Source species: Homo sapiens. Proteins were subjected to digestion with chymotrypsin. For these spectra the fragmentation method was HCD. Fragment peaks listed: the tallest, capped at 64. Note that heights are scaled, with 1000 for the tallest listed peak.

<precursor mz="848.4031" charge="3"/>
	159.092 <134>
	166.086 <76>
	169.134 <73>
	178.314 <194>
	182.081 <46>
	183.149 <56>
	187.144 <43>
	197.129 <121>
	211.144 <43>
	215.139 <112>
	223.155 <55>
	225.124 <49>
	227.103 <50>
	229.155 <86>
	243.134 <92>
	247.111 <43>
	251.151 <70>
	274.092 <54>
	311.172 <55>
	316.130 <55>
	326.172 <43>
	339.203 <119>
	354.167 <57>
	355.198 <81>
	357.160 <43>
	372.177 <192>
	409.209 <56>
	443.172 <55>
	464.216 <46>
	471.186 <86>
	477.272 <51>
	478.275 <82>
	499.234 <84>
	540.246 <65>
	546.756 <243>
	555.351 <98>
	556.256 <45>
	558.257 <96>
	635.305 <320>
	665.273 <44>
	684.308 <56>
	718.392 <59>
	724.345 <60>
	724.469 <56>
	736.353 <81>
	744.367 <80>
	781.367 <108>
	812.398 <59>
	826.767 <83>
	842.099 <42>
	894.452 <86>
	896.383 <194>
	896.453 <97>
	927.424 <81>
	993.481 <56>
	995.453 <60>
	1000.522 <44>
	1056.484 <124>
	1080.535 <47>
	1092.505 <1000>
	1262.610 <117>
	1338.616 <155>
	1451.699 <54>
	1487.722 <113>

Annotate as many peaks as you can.
y1 +F 166.086, y3 +KD 409.209, y5 +PE 635.305, y6 +T 736.353, y7 +C[+57.0215] 896.383, y8 +V 995.453, y9 +P 1092.505, y9^2+ 546.756, y11 +GL 1262.610, y14 +PGA 1487.722, y14^2+ 744.367, y18^2+ 993.481, b2 +EL 243.134, b3 +E 372.177, b4 +W 558.257, b7 +PIQ 896.453, b8 +C[+57.0215] 1056.484, b12 1338.616, b13 +L 1451.699, b2-18 225.124, b3-18 354.167, b4-18 540.246, a2 215.139, internal PV-28 169.134, internal PI-28 183.149, internal PV 197.129, internal PI 211.144, internal PE 227.103, internal EW 316.130, internal PIQ 339.203, internal PEK 355.198, internal PVC[+57.0215] 357.160, internal QC[+57.0215]PG 443.172, internal PIQC[+57.0215] 499.234, Imm-W 159.092

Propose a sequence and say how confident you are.
* ELEWPIQC[+57.0215]PGAGLPVC[+57.0215]TPEKDF (near certain)

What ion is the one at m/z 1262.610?
At m/z 1262.610 the ion is y11, which denotes the last 11 residues (GLPVCTPEKDF), charge 1+.

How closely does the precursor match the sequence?
Taking 848.4030 as the calculated m/z, the error equals +0.1 ppm.

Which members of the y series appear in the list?
y1, y3, y5, y6, y7, y8, y9, y11, y14 and y18.

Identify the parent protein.
Vitamin K-dependent protein Z (PROZ, P22891), residues 266 to 287.